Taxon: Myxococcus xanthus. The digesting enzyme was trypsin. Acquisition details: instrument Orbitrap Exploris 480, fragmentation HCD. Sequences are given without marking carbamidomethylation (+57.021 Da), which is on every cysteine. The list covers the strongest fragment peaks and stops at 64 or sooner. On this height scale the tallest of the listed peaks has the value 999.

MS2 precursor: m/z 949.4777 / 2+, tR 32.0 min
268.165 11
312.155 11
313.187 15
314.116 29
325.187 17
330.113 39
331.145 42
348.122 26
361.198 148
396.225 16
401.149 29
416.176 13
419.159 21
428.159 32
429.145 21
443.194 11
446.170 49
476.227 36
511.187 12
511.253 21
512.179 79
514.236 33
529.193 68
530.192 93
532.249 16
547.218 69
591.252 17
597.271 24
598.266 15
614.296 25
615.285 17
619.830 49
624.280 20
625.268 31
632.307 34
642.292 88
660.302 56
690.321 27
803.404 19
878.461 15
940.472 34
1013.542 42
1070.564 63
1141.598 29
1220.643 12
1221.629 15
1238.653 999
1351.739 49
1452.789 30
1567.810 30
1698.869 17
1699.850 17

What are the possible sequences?
QAMDTIPAGPIIVDDWR
Confidence: secure

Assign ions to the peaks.
361.198 -> y2 | 476.227 -> y3 | 591.252 -> y4 | 690.321 -> y5 | 803.404 -> y6 | 1013.542 -> y8 | 1070.564 -> y9 | 1141.598 -> y10 | 1238.653 -> y11 | 619.830 -> y11²⁺ | 1351.739 -> y12 | 1452.789 -> y13 | 1567.810 -> y14 | 331.145 -> b3 | 446.170 -> b4 | 547.218 -> b5 | 660.302 -> b6 | 1220.643 -> y11-H2O | 1221.629 -> y11-NH3 | 314.116 -> b3-NH3 | 428.159 -> b4-H2O | 429.145 -> b4-NH3 | 530.192 -> b5-NH3 | 642.292 -> b6-H2O | 632.307 -> a6 | 940.472 -> precursor-H2O²⁺ | 268.165 -> int(GPI) | 330.113 -> int(MDT-H2O) | 348.122 -> int(MDT) | 419.159 -> int(AMDT)

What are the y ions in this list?
y2, y3, y4, y5, y6, y8, y9, y10, y11, y12, y13 and y14.

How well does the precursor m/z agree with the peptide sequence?
Theoretical m/z 949.4775; mass error +0.2 ppm.